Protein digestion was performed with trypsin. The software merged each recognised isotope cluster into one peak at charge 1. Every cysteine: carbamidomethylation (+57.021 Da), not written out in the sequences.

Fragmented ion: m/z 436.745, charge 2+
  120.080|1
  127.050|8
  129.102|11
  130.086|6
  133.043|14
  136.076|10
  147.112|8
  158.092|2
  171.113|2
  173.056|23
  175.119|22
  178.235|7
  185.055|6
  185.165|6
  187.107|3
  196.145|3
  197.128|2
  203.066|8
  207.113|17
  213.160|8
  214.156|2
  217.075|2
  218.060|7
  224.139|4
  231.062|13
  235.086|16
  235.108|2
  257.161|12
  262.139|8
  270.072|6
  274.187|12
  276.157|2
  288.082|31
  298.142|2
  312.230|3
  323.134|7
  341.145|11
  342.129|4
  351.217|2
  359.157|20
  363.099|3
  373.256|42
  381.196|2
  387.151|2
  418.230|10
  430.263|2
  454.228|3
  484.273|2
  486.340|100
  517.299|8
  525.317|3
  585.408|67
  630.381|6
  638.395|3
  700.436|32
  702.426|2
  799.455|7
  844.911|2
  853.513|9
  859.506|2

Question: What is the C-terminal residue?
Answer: Arginine (R)

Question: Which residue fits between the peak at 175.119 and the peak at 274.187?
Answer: Observed difference: 99.068. Matching residue: valine (V). Residue mass: 99.068.

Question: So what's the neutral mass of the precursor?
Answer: Evaluating 2 × (m/z − 1.00728) gives 871.475 Da.

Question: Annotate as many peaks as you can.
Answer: 175.119 [y1]; 274.187 [y2]; 373.256 [y3]; 486.340 [y4]; 585.408 [y5]; 700.436 [y6]; 173.056 [b2]; 288.082 [b3]; 387.151 [b4]; 158.092 [y1-NH3]; 257.161 [y2-NH3]; 270.072 [b3-H2O]; 359.157 [a4]; 185.165 [int. VL-CO]; 203.066 [int. N[Deamidated]D-CO]; 213.160 [int. VL]; 231.062 [int. N[Deamidated]D]; 312.230 [int. VLV]

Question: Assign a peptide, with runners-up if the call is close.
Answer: GN[Deamidated]DVLVVR
Match confidence: 98%
Competing matches: -

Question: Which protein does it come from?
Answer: Glucosidase II subunit alpha (L8B8V1, Spodoptera frugiperda), residues 904 to 911; the same sequence is also encoded elsewhere (other genes: 4).

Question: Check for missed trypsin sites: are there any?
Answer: No, none.

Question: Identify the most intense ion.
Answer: m/z 486.340 is assigned as y4, that is, the last 4 residues (LVVR), charge 1+.

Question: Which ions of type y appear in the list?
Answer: y1, y2, y3, y4, y5 and y6.